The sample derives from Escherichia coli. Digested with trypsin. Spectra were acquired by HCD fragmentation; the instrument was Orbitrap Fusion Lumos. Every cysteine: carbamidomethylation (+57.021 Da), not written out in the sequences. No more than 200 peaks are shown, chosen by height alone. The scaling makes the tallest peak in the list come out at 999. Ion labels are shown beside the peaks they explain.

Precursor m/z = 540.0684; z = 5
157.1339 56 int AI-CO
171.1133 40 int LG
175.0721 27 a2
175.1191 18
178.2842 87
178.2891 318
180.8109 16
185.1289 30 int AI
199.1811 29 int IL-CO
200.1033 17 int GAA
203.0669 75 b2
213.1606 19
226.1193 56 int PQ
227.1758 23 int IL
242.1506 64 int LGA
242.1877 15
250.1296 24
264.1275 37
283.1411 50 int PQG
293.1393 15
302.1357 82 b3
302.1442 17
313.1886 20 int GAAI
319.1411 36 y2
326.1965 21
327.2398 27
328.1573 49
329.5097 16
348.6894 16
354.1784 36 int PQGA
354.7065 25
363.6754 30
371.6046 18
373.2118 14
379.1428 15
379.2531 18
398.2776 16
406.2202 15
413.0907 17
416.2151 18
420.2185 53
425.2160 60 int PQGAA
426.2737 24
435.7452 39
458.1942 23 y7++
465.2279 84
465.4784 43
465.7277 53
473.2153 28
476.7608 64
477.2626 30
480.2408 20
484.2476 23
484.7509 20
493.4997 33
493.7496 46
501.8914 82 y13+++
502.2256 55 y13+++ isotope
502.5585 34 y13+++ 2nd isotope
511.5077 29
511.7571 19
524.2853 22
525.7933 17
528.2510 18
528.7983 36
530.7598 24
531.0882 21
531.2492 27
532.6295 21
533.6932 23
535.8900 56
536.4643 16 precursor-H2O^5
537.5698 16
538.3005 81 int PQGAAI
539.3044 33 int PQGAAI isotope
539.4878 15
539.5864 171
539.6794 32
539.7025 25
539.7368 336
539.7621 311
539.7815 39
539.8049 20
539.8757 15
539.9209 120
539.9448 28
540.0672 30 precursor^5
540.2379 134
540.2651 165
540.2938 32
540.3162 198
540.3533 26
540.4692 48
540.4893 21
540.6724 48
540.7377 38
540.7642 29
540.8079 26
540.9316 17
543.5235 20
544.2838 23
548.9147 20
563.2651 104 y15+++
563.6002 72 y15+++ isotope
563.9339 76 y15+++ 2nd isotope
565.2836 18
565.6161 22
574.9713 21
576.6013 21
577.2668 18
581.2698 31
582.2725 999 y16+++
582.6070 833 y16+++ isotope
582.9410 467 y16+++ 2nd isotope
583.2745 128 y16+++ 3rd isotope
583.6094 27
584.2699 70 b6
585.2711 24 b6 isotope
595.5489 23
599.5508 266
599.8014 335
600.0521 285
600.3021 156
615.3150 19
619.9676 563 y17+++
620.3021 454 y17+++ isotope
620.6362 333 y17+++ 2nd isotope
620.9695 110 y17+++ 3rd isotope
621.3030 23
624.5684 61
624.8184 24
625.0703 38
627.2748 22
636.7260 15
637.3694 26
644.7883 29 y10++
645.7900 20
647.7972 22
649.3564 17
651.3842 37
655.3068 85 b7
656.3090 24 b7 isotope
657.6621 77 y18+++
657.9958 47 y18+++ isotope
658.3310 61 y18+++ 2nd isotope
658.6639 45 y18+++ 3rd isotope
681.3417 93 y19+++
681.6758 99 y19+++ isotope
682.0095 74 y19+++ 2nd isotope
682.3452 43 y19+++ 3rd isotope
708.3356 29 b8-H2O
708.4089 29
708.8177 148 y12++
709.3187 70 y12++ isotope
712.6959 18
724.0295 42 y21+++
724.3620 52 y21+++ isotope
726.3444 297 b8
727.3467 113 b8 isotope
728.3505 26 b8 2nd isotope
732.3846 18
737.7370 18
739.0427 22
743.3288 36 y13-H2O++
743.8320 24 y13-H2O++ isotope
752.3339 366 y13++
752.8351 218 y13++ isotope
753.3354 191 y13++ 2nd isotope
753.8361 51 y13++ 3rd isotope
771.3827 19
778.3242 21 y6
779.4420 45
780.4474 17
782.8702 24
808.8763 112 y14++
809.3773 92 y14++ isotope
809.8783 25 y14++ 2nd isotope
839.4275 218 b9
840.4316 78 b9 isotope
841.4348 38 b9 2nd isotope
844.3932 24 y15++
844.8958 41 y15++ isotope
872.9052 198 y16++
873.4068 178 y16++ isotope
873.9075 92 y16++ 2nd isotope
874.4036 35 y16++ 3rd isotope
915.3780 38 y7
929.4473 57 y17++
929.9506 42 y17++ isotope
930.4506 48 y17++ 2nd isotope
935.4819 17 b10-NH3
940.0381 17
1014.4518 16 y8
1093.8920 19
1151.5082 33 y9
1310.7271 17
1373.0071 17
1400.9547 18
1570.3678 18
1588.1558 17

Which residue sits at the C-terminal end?
Tyrosine (Y)

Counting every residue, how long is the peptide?
It contains 26 residues.

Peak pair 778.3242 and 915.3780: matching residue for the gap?
Gap: 137.0538 | Match: histidine (H) | Residue mass: 137.0589

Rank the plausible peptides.
1. SDVPQGAAILGAISGAHHVHQMAEHY 99%

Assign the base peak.
Ion y16+++ is the peak at m/z 582.2725: the last 16 residues (GAISGAHHVHQMAEHY), charge 3+.

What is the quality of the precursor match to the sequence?
By calculation the m/z is 540.0658, which means an error of +4.9 ppm.